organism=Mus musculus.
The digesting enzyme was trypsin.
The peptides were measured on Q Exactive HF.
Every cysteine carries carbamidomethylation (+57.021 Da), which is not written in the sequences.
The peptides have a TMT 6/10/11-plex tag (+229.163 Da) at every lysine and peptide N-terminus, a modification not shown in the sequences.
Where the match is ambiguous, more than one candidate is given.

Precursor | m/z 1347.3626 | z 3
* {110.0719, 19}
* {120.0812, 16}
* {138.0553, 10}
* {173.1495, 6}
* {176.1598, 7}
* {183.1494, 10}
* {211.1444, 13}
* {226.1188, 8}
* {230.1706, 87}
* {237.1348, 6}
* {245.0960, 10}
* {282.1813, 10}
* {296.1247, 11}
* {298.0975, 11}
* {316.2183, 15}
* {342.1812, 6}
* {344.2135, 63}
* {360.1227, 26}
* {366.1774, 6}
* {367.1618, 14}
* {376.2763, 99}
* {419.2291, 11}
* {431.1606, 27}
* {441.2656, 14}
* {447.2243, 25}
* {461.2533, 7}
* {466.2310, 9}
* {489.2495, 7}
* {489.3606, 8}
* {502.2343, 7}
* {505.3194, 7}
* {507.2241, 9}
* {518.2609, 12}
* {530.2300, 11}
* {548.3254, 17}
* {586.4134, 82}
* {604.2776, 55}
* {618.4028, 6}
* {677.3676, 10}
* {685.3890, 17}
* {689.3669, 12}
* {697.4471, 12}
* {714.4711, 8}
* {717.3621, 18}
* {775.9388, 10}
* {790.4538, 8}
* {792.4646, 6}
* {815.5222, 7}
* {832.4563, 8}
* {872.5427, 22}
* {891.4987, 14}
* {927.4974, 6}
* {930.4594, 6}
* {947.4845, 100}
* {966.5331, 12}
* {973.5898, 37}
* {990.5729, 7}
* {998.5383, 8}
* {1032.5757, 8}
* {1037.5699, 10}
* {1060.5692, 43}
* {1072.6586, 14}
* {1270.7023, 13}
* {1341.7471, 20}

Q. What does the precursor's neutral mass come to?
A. Mass (neutral) 4039.066 Da, computed as (m/z − 1.00728) × 3.

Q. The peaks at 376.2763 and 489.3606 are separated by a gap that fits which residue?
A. With a residue mass of 113.0841, leucine or isoleucine (L/I) matches the gap of 113.0843.

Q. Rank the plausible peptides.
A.
* NPPFFDIPLAPM(+15.99)DAVVGESADLECHVTGTQPIK | secure, 99%

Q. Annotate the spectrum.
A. immonium H at 110.0719, immonium F at 120.0812, int IP-CO at 183.1494, int IP at 211.1444, int QP at 226.1188, cleaved tag at 230.1706, int HV at 237.1348, int PM(+15.99) at 245.0960, int PLA at 282.1813, int CH at 298.0975, a1 at 316.2183, int PPF at 342.1812, b1 at 344.2135, int PM(+15.99)D at 360.1227, y1 at 376.2763, int APM(+15.99)D at 431.1606, b2 at 441.2656, int PPFF at 489.2495, y2 at 489.3606, int PFFD at 507.2241, int PM(+15.99)DAV at 530.2300, y3 at 586.4134, int PPFFD at 604.2776, b4 at 685.3890, y4-NH3 at 697.4471, y4 at 714.4711, int PPFFDI at 717.3621, y5 at 815.5222, b5 at 832.4563, y6 at 872.5427, b6-NH3 at 930.4594, b6 at 947.4845, y7 at 973.5898, a7 at 1032.5757, b7 at 1060.5692, y8 at 1072.6586, b9 at 1270.7023, b10 at 1341.7471

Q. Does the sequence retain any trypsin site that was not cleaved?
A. Missed sites: 0.